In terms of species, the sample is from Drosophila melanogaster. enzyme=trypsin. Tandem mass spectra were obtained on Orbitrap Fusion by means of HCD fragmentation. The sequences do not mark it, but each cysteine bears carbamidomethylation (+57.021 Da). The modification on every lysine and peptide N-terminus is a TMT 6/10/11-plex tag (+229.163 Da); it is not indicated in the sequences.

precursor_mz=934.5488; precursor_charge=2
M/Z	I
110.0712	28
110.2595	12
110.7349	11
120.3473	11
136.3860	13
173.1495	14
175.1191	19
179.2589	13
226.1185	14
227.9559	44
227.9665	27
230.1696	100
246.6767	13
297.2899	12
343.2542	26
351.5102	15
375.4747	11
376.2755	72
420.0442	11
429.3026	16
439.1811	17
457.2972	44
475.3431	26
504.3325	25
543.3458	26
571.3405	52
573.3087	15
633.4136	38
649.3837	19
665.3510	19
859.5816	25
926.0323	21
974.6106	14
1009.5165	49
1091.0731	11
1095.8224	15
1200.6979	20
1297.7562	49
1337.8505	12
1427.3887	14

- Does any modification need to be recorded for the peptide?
  No, nothing to report.

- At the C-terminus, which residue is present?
  Lysine, written K.

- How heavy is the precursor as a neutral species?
  The neutral mass is 1867.083 Da, from (m/z − 1.00728) × 2.

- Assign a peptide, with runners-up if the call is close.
  LNNPPEDLISAVK - 99%

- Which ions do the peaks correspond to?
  [(230.1696, "whole tag"), (343.2542, "b1"), (376.2755, "y1"), (429.3026, "a2"), (439.1811, "internal PPED"), (457.2972, "b2"), (475.3431, "y2"), (543.3458, "a3"), (571.3405, "b3"), (633.4136, "y4"), (649.3837, "y10^2"), (665.3510, "internal PPEDLI"), (859.5816, "y6"), (926.0323, "p-NH3^2"), (974.6106, "y7"), (1009.5165, "b7"), (1200.6979, "y9"), (1297.7562, "y10")]